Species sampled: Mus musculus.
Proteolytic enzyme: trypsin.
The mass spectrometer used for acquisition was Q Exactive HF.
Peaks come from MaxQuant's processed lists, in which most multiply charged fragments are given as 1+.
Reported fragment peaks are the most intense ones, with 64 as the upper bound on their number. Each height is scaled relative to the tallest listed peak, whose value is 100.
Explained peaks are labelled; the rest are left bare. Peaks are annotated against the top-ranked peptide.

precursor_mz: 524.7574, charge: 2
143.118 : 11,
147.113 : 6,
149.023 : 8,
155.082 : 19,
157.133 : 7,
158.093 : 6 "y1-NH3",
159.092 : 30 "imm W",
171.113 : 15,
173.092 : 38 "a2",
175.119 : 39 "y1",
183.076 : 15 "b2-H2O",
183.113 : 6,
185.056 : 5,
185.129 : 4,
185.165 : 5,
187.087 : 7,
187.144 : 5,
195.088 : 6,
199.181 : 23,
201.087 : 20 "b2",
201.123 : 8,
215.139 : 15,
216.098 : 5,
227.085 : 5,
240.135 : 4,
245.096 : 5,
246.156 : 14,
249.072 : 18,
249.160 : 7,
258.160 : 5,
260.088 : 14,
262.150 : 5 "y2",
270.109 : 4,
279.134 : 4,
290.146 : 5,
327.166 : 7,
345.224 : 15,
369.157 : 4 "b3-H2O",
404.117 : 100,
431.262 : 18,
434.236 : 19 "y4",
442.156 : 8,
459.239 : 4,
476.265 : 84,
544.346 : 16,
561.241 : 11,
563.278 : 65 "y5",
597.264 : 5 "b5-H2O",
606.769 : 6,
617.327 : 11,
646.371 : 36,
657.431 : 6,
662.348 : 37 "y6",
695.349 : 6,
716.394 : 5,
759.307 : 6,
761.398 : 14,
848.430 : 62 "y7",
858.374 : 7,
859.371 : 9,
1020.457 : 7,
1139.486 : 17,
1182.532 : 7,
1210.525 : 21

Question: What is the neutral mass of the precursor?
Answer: The neutral mass is 1047.500 Da, from (m/z − 1.00728) × 2.

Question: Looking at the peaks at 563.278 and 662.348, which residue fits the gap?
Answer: Here the gap is 99.070, a match for valine (V) with its residue mass of 99.068.

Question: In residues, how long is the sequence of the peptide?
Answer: Residues: 9.

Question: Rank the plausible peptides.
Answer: EAWVEATSR
How sure: 0.99

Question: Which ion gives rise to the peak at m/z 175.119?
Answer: That peak, m/z 175.119, is y1: the last residue (R), charge 1+.

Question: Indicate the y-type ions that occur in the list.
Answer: y1, y2, y4, y5, y6 and y7.